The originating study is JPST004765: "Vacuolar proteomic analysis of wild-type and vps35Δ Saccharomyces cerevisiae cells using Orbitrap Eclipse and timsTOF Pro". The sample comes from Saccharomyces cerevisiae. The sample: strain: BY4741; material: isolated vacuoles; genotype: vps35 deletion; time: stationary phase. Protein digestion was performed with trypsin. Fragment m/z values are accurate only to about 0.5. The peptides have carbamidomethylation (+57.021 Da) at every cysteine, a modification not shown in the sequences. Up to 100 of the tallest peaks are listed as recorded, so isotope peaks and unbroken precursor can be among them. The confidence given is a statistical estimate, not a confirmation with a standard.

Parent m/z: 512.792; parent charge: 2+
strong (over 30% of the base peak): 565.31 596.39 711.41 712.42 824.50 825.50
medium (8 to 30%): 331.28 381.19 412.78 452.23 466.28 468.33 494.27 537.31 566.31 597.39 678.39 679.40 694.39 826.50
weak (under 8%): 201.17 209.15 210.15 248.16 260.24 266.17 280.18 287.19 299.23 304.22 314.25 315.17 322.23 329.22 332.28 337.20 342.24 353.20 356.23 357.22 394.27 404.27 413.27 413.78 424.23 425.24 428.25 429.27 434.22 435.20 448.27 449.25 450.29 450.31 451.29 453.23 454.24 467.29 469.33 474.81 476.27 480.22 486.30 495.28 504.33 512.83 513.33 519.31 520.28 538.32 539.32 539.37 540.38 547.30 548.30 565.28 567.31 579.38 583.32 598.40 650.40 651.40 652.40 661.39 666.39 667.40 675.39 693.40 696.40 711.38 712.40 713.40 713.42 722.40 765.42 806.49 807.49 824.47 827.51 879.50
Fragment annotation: 824.50 (y8) | 711.41 (y7) | 825.50 (y8 13C) | 596.39 (y6) | 468.33 (y4) | 412.78 (y8++) | 597.39 (y6 13C) | 331.28 (y3) | 694.39 (b7) | 693.40 (y7-H2O) | 450.29 (y4-H2O) | 765.42 (b8) | 356.23 (y7++) | 806.49 (y8-H2O) | 260.24 (y2) | 666.39 (a7) | 429.27 (b4) | 712.40 (y7 13C)
Possible sequences:
- SIIDGAHALK	very likely, 90%
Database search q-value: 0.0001
From protein: Altered inheritance of mitochondria protein 6 (AIM6, Q07716)
Residues: 337-346
Measured neutral mass: 1023.569 Da
Stretches of unproven order: S1-I2, G5-A6, L9-K10